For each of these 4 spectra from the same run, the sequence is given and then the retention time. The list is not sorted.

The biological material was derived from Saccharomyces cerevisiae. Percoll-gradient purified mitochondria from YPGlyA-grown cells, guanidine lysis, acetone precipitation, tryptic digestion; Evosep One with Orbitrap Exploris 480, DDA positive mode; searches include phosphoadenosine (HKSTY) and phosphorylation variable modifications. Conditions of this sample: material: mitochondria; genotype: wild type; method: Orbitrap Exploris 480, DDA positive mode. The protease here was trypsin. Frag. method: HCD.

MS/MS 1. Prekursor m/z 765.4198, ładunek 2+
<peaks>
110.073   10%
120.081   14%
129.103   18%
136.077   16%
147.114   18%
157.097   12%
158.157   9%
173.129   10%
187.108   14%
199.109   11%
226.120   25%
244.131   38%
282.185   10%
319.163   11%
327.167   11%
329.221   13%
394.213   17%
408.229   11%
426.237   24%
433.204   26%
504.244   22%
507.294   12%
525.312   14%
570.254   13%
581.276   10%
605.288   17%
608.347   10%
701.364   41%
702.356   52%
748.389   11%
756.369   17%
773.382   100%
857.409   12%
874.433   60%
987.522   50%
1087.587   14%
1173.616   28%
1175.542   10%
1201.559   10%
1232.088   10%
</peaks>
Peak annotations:
mz,ion
147.114,y1 +K
319.163,y3 +N[Deamidated]G
433.204,y4 +N
504.244,y5 +A
605.288,y6 +T
773.382,y8 +PA
874.433,y9 +T
987.522,y10 +I
1173.616,y12 +SV
157.097,b2 +VG
244.131,b3 +S
187.108,y2-NH3
857.409,y9-NH3
226.120,b3-H2O
426.237,b5-H2O
525.312,b6-H2O
129.103,a2
199.109,int. TP
570.254,int. PATANN[Deamidated]
Interpretation: VGSLSVITPATANN[Deamidated]GK
P(correct): 90%
RT: 37.0 min

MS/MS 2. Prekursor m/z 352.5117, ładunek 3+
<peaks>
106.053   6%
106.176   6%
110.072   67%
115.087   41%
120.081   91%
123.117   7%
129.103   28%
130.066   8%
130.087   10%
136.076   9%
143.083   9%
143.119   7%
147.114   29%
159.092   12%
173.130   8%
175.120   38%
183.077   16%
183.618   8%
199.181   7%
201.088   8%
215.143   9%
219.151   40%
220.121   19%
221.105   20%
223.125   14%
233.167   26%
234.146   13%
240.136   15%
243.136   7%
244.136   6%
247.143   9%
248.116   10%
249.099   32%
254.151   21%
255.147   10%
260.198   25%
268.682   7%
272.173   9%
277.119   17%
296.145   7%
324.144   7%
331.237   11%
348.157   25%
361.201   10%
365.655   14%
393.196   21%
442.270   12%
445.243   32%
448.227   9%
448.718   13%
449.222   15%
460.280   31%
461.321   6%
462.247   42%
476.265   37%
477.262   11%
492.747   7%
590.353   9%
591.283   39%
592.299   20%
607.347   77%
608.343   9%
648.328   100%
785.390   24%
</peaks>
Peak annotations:
mz,ion
175.120,y1 +R
361.201,y2 +W
462.247,y3 +T
648.328,y4 +W
785.390,y5 +H
393.196,y5^2
492.747,y7^2 +AQ
143.083,b2 +AA
448.227,y6-H2O^2
448.718,y6-NH3^2
115.087,a2
110.072,H immonium
159.092,W immonium
449.222,y6-NH3^2+i
Interpretation: AAQHWTWR
P(correct): 99%
RT: 26.7 min

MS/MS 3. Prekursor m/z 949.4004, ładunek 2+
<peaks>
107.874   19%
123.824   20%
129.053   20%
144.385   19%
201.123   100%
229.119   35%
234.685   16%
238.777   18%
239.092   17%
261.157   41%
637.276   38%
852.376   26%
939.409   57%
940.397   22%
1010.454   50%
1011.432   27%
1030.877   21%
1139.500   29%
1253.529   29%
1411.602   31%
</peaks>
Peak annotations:
mz,ion
261.157,y2 +NK
637.276,y6
852.376,y8 +SQ
939.409,y9 +S
1010.454,y10 +A
1139.500,y11 +E
1253.529,y12 +N
1411.602,y14 +GT
229.119,b2 +DI
201.123,a2
940.397,precursor-H2O^2
Interpretation: DIEEGTNEASSQSSSN[Deamidated]NK
P(correct): 90%
Next best: DIEEGTNEASSQSSSNN[Deamidated]K (confidence 5%)
The fragments leave the site open.
RT: 8.3 min

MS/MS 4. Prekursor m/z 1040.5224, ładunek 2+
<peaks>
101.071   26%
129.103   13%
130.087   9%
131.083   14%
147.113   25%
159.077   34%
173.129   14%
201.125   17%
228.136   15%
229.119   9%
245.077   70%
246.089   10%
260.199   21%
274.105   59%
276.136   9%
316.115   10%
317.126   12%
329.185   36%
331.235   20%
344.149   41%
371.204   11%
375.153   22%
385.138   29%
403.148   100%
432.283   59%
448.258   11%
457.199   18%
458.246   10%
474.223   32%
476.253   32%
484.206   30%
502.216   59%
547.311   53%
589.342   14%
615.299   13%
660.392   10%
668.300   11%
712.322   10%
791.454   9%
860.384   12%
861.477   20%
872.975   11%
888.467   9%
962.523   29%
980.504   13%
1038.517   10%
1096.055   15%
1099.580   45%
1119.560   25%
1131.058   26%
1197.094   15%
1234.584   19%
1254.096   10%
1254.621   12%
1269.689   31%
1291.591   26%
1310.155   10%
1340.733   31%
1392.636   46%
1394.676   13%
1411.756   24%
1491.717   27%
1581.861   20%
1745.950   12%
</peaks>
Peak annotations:
mz,ion
147.113,y1 +K
371.204,y3 +HS
888.467,y8
1119.560,y11 +GSS
1234.584,y12 +N[Deamidated]
1291.591,y13 +G
1392.636,y14 +T
1491.717,y15 +V
201.125,b2 +SL
329.185,b3 +Q
476.253,b4 +F
589.342,b5 +L
129.103,y1-H2O
130.087,y1-NH3
458.246,b4-H2O
173.129,a2
448.258,a4
274.105,int. TGN[Deamidated]
101.071,Q immonium
Interpretation: SLQFLVTGN[Deamidated]GSSGFLAEHSK
P(correct): 98%
RT: 61.3 min